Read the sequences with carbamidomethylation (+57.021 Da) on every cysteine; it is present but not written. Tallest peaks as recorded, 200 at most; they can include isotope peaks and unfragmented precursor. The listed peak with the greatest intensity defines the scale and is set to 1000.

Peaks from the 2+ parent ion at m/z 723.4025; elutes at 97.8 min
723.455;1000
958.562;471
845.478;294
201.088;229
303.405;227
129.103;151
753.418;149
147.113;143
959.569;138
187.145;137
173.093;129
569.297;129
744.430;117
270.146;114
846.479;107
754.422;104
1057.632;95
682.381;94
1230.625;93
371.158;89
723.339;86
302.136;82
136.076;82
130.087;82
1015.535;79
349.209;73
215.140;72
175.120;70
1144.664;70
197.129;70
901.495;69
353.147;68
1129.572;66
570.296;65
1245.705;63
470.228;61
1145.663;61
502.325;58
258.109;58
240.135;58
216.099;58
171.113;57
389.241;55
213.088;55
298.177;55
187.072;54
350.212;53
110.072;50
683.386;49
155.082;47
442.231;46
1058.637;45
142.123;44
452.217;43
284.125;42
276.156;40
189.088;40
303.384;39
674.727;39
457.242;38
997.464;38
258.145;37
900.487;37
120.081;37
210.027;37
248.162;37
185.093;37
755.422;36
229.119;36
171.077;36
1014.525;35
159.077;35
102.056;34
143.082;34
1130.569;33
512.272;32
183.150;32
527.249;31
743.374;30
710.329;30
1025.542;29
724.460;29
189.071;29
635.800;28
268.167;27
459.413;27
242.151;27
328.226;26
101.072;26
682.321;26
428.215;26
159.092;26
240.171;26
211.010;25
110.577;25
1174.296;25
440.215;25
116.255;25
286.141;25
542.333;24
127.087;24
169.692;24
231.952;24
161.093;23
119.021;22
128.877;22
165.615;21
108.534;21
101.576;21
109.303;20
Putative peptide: AETSVITNQLLEK
How sure: 99%
Other candidates: none
Molecular formula: C62H108N16O23
Share of listed intensity explained: 35%
Bonds covered: 10 of 12
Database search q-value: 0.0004
Taxon: Drosophila melanogaster
Order not fixed by the main ion series: A1-E2, N8-Q9
Fragment assignments:
mz,ion
101.072,Imm-Q
102.056,Imm-E
129.103,y1-H2O
130.087,y1-NH3
147.113,y1
173.093,a2
201.088,b2
258.145,y2-H2O
276.156,y2
284.125,b3-H2O
302.136,b3
371.158,b4-H2O
389.241,y3
457.242,internal-ITNQ
470.228,b5-H2O
502.325,y4
744.430,y6
845.478,y7
846.479,y7 13C
958.562,y8
959.569,y8 13C
1057.632,y9
1058.637,y9 13C
1144.664,y10
1145.663,y10 13C
1245.705,y11

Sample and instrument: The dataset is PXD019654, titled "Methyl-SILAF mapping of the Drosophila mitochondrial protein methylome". Organism of origin: Drosophila melanogaster. Enzymatic digestion was performed using trypsin. For these spectra the fragmentation method was HCD.